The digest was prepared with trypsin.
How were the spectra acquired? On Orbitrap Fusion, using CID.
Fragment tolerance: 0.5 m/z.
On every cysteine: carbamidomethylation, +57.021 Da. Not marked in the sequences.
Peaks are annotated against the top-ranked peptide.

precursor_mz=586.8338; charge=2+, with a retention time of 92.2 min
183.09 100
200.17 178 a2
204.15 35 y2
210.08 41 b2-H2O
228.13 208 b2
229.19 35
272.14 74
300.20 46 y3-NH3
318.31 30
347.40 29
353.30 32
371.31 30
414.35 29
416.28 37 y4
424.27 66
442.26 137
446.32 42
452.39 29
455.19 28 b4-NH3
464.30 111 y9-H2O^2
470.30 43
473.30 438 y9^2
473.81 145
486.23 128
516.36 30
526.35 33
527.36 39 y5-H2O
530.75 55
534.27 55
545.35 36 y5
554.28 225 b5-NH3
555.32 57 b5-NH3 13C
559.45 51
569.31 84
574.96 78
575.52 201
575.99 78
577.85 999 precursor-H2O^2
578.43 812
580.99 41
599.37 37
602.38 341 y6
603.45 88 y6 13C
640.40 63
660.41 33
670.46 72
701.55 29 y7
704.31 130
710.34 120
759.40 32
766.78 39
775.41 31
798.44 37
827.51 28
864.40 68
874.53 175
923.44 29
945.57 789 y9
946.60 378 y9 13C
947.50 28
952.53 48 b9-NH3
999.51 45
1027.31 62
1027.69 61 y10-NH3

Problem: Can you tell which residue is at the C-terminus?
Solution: The residue is lysine (K).

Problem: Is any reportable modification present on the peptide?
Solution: Nope.

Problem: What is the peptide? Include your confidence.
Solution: {"QVPFVGEVLGK": "99%"}

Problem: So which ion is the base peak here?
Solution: The ion precursor-H2O^2 accounts for m/z 577.85: the whole peptide after loss of water.